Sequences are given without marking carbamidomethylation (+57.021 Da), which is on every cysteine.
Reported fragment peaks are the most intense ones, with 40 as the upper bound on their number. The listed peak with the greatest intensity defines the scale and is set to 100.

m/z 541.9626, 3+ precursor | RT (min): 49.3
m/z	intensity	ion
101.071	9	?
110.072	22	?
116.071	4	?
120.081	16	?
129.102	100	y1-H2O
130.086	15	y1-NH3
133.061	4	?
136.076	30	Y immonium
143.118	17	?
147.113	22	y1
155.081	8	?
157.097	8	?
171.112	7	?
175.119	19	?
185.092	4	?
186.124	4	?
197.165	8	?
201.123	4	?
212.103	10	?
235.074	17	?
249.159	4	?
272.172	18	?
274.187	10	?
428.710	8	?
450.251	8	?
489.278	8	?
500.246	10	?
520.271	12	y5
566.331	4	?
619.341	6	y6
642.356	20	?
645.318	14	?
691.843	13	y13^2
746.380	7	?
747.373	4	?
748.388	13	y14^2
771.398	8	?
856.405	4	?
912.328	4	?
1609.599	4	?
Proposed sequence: KIVSGKDYNVTANSK (good)
Modifications: none; Explained intensity: 42%; Cleavages seen: 5 of 14; Protein: L-lactate dehydrogenase A chain (LDHA, P00338); Residues: 76-90; Taxon: Homo sapiens; Measured neutral mass: 1622.866 Da; Stretches of unproven order: V3-N9, T11-S14

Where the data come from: The analysed material came from Homo sapiens. The sample: strain: primary erythroid progenitor (CFU-E) cells; material: whole cell lysate; clinical group: healthy donor; treatment: unstimulated, growth factor deprived; method: label-free LC-MS/MS, Q Exactive. Fragment ions were generated by HCD.